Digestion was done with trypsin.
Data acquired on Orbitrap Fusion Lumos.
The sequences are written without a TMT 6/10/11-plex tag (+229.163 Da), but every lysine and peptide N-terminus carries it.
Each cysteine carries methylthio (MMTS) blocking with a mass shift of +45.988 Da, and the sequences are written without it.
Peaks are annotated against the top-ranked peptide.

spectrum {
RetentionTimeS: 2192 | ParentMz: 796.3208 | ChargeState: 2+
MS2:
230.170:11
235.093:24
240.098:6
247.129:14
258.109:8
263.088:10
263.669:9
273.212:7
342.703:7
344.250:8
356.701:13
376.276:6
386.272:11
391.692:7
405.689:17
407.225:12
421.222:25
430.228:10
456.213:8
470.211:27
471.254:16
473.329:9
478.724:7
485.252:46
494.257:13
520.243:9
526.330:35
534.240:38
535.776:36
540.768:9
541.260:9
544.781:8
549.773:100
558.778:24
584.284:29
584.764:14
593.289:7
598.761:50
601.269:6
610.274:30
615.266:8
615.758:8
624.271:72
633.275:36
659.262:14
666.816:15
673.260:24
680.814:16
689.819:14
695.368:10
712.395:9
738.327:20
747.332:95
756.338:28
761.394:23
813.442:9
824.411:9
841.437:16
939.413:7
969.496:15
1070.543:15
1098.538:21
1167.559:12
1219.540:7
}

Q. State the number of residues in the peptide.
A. Peptide length = 11 residues.

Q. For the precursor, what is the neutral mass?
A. First m/z − 1.00728, then × 2: 1590.627 Da.

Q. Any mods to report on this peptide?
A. Yes, it bears phosphorylation on S3.

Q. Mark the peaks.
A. whole tag (230.170) | int(CL-CO) (235.093) | int(EQ-H2O) (240.098) | y2+ (247.129) | int(EQ) (258.109) | int(CL) (263.088) | b5-H3PO4++ (356.701) | b1+ (386.272) | b5++ (405.689) | b6-H3PO4++ (421.222) | b6++ (470.211) | b7-H3PO4++ (485.252) | b3-H3PO4+ (526.330) | b7++ (534.240) | b8-H3PO4++ (549.773) | b8++ (598.761) | b9-H3PO4++ (624.271) | b9++ (673.260) | b10-H3PO4++ (680.814) | b5-H3PO4+ (712.395) | p-H3PO4++ (747.332) | b6-H3PO4+ (841.437) | b6+ (939.413) | b7-H3PO4+ (969.496) | b8-H3PO4+ (1098.538)

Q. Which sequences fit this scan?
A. RAS(+79.97)GEEQECLD [0.99]

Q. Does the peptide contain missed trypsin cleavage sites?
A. 1, namely after R1.

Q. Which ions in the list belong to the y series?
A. y2.

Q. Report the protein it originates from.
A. Purine-rich element-binding protein gamma (Purg, Q8R4E6), residues 340 to 350.